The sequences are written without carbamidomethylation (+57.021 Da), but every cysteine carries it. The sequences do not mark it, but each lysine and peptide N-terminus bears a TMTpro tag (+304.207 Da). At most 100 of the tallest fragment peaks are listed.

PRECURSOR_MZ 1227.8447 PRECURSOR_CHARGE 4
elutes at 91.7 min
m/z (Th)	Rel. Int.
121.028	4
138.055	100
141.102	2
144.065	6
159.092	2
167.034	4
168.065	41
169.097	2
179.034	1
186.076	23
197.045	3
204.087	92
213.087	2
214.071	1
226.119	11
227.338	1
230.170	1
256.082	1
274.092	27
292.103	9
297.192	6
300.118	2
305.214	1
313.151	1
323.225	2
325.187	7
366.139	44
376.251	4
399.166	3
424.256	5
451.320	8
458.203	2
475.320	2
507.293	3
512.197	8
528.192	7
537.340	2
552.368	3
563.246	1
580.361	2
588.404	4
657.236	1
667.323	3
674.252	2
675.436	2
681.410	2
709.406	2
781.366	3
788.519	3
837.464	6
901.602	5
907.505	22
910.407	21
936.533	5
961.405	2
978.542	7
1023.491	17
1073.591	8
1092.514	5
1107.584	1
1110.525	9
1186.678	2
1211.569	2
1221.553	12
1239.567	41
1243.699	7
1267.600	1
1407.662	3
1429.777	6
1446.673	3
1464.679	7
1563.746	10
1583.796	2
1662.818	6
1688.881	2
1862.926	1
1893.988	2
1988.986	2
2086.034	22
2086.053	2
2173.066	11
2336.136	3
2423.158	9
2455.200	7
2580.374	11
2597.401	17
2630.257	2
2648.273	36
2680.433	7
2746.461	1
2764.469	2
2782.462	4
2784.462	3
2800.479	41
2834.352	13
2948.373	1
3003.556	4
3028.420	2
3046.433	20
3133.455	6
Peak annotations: 451.32 is y_1, 580.36 is y_2, 709.41 is y_3, 837.46 is y_4, 936.53 is y_5, 1073.59 is y_6, 1186.68 is y_7, 1243.70 is y_8, 1429.78 is y_9, 1688.88 is y_11, 1988.99 is y_14, 2086.03 is y_15, 2173.07 is y_16, 2336.14 is y_17, 2423.16 is y_18, 2648.27 is y_20, 2834.35 is y_21, 3046.43 is y_23, 3133.46 is y_24, 376.25 is b_1, 507.29 is b_2, 667.32 is b_3, 781.37 is b_5, 910.41 is b_6, 1023.49 is b_7, 1110.53 is b_8, 1239.57 is b_9, 1407.66 is b_11, 1464.68 is b_12, 1563.75 is b_13, 1662.82 is b_14, 1862.93 is b_16, 1267.60 is y_19-NH3(2+), 2630.26 is y_20-H2O, 3028.42 is y_23-H2O, 1092.51 is b_8-H2O, 1221.55 is b_9-H2O, 1446.67 is b_12-H2O, 1211.57 is a_9, 226.12 is internal PAG, 300.12 is internal SPD, 313.15 is internal PQS, 325.19 is internal PAGV, 399.17 is internal PDW, 424.26 is internal PAGVV, 537.34 is internal PAGVVL, 563.25 is internal PQSYS, 159.09 is immonium W, 305.21 is whole tag
Candidate sequences:
1. AMCGGELSEPAGVVLSPDWPQSYSPGQDCVWGLHVQEEK, confident, 99%
Modified residues: only the fixed ones; Chemical formula: C203[13C]14H329N51[15N]4O68S3; Precursor mass error: +0.1 ppm; Intensity explained: 40%; Bond coverage: 31 of 38; Taxon: Rattus norvegicus

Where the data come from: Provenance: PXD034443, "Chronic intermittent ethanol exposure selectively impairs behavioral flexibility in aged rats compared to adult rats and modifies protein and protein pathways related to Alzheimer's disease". The sample under study is from Rattus norvegicus. Experimental condition: material: hippocampus; time: young adult (8 weeks old at start); tmt mix: ethanol gavage and water gavage rats; fraction: 21. Enzyme used for proteolysis: trypsin. Spectra were acquired on Q Exactive HF.